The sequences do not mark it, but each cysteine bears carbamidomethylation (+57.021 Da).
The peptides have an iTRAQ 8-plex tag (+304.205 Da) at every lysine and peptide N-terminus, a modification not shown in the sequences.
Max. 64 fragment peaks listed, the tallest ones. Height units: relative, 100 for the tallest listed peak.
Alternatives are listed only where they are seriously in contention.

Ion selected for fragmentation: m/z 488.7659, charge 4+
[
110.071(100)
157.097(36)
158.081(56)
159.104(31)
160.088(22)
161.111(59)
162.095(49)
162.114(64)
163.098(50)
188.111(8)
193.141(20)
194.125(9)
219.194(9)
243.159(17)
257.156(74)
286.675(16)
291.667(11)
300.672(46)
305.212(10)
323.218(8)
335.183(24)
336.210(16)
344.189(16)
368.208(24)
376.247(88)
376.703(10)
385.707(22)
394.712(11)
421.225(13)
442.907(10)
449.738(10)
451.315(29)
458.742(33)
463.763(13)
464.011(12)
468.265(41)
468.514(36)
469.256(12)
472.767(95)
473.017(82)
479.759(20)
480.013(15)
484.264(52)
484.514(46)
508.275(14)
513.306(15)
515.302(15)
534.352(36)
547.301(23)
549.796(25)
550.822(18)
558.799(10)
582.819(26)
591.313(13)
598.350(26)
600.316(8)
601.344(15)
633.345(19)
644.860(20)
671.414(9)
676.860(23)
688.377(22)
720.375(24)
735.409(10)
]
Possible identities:
#1 AHSSTAGVTTHM[Oxidation]K, 99%
Mods: oxidation on M12; Theoretical neutral mass: 1951.0407 Da; Precursor error: -3.2 ppm; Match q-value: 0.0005; Protein: Phosphoglycerate kinase (PGK2, Q9LLY5); Position in protein: 203-215; Organism: Phaeodactylum tricornutum
Annotation:
* 110.07 = Imm-H
* 157.10 = internal GV
* 257.16 = b2^2+
* 291.67 = b3-H2O^2+
* 300.67 = b3^2+
* 305.21 = whole tag
* 335.18 = b4-H2O^2+
* 336.21 = y3-CH4SO^2+
* 344.19 = b4^2+
* 368.21 = y3^2+
* 376.25 = b1
* 385.71 = b5-H2O^2+
* 394.71 = b5^2+
* 421.23 = b6-H2O^2+
* 449.74 = b7-H2O^2+
* 451.32 = y1
* 458.74 = b7^2+
* 469.26 = y5^2+
* 472.77 = precursor-CH4SO^4+
* 473.02 = precursor-CH4SO^4+ isotope
* 484.26 = precursor-H2O^4+
* 484.51 = precursor-NH3^4+
* 508.28 = b8^2+
* 513.31 = b2
* 515.30 = y7-CH4SO^2+
* 534.35 = y2-CH4SO
* 547.30 = y7^2+
* 549.80 = b9-H2O^2+
* 550.82 = y8-CH4SO^2+
* 558.80 = b9^2+
* 582.82 = y8^2+
* 598.35 = y2
* 600.32 = b10-H2O^2+
* 601.34 = y9-CH4SO^2+
* 633.35 = y9^2+
* 644.86 = y10-CH4SO^2+
* 671.41 = y3-CH4SO
* 676.86 = y10^2+
* 688.38 = y11-CH4SO^2+
* 720.38 = y11^2+
* 735.41 = y3

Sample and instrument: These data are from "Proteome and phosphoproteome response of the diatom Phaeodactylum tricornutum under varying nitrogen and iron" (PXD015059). The sample originates from Phaeodactylum tricornutum. Experimental condition: material: cells. Digestion enzyme: trypsin. Spectra were acquired on LTQ Orbitrap Velos.